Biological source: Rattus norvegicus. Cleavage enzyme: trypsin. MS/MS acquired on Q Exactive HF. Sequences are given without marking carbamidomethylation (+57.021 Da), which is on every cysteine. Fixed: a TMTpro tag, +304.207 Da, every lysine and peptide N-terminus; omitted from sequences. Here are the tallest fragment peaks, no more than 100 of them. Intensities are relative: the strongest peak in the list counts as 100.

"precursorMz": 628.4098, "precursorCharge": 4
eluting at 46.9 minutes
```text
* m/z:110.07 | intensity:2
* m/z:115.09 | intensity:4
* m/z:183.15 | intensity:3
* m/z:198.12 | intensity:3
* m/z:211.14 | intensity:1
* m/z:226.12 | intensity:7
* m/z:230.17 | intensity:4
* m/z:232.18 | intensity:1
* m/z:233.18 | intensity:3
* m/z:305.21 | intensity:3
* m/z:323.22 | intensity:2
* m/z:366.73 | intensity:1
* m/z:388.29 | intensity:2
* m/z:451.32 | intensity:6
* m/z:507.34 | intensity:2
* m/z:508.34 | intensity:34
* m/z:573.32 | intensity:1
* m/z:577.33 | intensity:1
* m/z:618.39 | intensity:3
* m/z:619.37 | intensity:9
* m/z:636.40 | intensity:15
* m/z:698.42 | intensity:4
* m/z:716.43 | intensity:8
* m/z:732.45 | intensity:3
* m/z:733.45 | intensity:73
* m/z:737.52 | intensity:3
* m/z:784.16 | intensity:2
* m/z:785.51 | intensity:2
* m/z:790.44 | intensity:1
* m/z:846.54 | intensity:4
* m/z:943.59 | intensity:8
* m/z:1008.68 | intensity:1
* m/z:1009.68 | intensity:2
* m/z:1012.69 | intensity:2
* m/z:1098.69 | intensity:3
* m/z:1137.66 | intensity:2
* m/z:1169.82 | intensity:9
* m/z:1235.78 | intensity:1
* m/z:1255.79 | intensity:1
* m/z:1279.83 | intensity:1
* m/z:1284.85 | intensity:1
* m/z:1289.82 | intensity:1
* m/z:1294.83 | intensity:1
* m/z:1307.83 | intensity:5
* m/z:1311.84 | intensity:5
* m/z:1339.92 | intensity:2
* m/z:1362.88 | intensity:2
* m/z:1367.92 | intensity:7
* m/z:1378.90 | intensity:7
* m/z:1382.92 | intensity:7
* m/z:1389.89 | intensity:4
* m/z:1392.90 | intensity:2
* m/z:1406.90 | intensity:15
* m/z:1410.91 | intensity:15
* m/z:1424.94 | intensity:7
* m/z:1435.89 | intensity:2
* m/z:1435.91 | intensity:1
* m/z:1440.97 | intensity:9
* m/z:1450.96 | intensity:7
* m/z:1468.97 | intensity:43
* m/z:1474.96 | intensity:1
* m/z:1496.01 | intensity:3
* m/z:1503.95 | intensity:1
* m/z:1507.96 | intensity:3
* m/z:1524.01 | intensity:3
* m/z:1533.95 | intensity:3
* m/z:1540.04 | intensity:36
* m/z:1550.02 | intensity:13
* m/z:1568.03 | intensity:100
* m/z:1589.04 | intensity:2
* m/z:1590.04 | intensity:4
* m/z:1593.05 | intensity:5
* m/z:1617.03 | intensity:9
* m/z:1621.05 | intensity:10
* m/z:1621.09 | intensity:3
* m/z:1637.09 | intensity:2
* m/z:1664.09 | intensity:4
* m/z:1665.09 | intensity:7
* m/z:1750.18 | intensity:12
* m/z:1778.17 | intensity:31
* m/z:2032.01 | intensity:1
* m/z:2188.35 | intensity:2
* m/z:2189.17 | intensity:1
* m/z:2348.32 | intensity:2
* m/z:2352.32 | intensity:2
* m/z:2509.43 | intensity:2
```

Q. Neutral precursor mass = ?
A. 2509.610 Da, i.e. (m/z − 1.00728) × 4.

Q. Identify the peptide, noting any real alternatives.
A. {"KKPTTVPLPQGK": "99%"}

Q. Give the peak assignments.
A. [(451.32, "y1"), (508.34, "y2"), (636.40, "y3"), (733.45, "y4"), (846.54, "y5"), (943.59, "y6"), (737.52, "b1"), (1169.82, "b2"), (1367.92, "b4"), (1468.97, "b5"), (1568.03, "b6"), (1665.09, "b7"), (1778.17, "b8"), (618.39, "y3-H2O"), (619.37, "y3-NH3"), (716.43, "y4-NH3"), (1450.96, "b5-H2O"), (1550.02, "b6-H2O"), (1339.92, "a4"), (1440.97, "a5"), (1540.04, "a6"), (1637.09, "a7"), (1750.18, "a8"), (183.15, "internal-PL-CO"), (198.12, "internal-PQ-CO"), (211.14, "internal-PL"), (226.12, "internal-PQ"), (305.21, "intact tag")]

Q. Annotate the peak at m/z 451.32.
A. m/z 451.32 corresponds to y1, i.e. the last residue (K), charge 1+.